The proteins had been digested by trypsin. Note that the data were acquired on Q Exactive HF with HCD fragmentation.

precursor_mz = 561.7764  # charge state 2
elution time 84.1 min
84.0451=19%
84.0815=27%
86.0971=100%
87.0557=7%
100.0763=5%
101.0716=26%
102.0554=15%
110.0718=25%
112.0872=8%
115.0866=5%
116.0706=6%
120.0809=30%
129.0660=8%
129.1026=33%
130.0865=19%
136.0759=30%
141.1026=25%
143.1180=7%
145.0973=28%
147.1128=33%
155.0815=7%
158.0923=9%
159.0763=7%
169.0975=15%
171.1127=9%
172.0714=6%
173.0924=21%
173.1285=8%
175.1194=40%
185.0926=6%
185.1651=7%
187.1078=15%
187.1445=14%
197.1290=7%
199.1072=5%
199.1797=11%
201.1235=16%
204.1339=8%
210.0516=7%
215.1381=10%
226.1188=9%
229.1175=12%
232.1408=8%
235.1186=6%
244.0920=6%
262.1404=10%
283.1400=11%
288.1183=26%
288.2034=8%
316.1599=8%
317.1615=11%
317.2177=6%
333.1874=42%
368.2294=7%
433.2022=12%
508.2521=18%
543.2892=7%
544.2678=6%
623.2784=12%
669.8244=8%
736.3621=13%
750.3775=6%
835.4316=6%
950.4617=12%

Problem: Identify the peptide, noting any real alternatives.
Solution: TADVIDGFER
Match confidence: confident

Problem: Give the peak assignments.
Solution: 84.05: imm E-H2O | 86.10: imm L/I | 102.06: imm E | 112.09: imm R-NH3 | 120.08: imm F | 145.10: a2 | 155.08: b2-H2O | 158.09: y1-NH3 | 173.09: b2 | 175.12: y1 | 288.12: b3 | 508.25: y4 | 623.28: y5 | 736.36: y6 | 835.43: y7 | 950.46: y8

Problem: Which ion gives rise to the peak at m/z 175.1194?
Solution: The identity of the m/z 175.1194 peak is y1: the last residue (R), charge 1+.

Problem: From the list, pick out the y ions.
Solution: y1, y4, y5, y6, y7 and y8.

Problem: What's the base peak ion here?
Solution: Peak at m/z 86.0971, assigned imm L/I: the immonium ion of leucine or isoleucine.

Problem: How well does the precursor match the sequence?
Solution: The theoretical m/z is 561.7749, which gives an error of +2.6 ppm.